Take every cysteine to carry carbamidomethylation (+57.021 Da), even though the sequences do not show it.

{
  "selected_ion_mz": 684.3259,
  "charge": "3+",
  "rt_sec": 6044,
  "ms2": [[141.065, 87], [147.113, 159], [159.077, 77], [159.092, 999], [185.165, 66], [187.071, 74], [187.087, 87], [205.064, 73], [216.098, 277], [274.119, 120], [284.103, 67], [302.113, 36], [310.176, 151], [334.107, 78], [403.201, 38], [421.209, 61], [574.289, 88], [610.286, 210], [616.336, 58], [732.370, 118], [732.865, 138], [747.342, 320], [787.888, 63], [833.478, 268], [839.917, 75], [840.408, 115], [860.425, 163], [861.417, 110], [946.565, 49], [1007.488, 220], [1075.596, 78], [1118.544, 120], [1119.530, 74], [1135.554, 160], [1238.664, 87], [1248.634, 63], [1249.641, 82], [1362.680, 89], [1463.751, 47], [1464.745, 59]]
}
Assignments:
ion	m/z
y1 +K	147.113
y2 +Y	310.176
y5 +GNE	610.286
y6 +H	747.342
y7 +L	860.425
y8 +F	1007.488
y9 +Q	1135.554
y10 +I	1248.634
y11 +N	1362.680
y12 2+ +T	732.370
y14 2+ +SQ	839.917
b2 +AD	187.071
y3-H2O	421.209
y13-NH3 2+	787.888
a2	159.077
int SQ	216.098
int WS	274.119
int DW	302.113
imm. W	159.092
y12 2+ 13C	732.865
y10 13C	1249.641
ID: ADWSQTNIQFLHGNEYK
Confidence in the match: confident
Mods: none
Monoisotopic mass: 2049.9545 Da
Precursor mass error: +0.7 ppm
Cleavages seen: 12 of 16
Protein match: DUF5020 domain-containing protein (B9G79_03115, A0A1Z3N5E7)
Taxon: Bdellovibrio bacteriovorus
Cleavage: one end was not made by the enzyme
Stretches of unproven order: A1-D2, S4-Q5, G13-E15

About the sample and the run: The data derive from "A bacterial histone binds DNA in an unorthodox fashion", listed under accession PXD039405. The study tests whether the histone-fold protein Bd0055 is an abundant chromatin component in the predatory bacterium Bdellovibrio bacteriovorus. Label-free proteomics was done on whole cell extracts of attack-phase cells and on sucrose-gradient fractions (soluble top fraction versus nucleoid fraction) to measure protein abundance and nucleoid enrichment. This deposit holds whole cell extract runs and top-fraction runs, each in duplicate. Digest: trypsin. The fragmentation method was HCD.